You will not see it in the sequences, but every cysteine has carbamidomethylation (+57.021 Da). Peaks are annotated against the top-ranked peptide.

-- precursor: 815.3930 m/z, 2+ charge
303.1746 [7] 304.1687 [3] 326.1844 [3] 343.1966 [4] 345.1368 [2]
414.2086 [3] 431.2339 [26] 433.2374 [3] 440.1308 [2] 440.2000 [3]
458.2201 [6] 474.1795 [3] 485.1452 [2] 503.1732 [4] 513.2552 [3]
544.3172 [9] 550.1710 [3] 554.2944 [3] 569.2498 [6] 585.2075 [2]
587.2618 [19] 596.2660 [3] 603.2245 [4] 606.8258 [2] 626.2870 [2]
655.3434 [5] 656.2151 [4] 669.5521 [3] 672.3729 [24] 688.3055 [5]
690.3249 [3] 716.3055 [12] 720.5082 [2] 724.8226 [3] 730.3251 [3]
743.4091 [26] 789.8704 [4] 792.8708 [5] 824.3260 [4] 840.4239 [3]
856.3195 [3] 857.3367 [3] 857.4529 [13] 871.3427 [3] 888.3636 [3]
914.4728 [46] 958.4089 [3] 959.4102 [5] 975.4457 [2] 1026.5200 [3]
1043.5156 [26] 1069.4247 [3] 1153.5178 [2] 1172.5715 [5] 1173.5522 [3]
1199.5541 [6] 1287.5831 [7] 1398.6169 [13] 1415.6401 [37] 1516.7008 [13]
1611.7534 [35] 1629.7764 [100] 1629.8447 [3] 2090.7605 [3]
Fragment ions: y2 +QR = 303.1746, y3 +Q = 431.2339, y4 +L = 544.3172, y5 +Q = 672.3729, y6 +A = 743.4091, y7 +N = 857.4529, y8 +G = 914.4728, y9 +E = 1043.5156, y10 +E = 1172.5715, y11 +D = 1287.5831, y12 +Q = 1415.6401, y13 +T = 1516.7008, b3 +LTQ = 343.1966, b4 +D = 458.2201, b5 +E = 587.2618, b6 +E = 716.3055, b9 +GNA = 958.4089, b11 +QL = 1199.5541, y3-NH3 = 414.2086, y5-NH3 = 655.3434, y7-NH3 = 840.4239, y9-H2O^2+ = 513.2552, y12-NH3 = 1398.6169, b5-H2O = 569.2498, b10-NH3 = 1069.4247, a6 = 688.3055, parent = 1629.7764, internal-TQD = 345.1368, internal-TQDE = 474.1795
Best hit: LTQDEEGNAQLQQR
Confidence: 0.99
Formula: C65H108N22O27
Calculated monoisotopic mass: 1628.7754 Da
Precursor mass error: -2.4 ppm
Cleavages seen: 12 of 13
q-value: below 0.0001
Protein: Pyruvate dehydrogenase protein X component (PDHX, P22439)
Organism: Bos taurus
Measured neutral mass: 1628.771 Da
Stretches of unproven order: Q13-R14

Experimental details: Species sampled: Bos taurus. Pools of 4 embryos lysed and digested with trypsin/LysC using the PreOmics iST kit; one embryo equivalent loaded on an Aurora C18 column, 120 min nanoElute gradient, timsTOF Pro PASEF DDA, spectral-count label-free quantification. The proteins had been digested by trypsin. The mass spectrometer was timsTOF.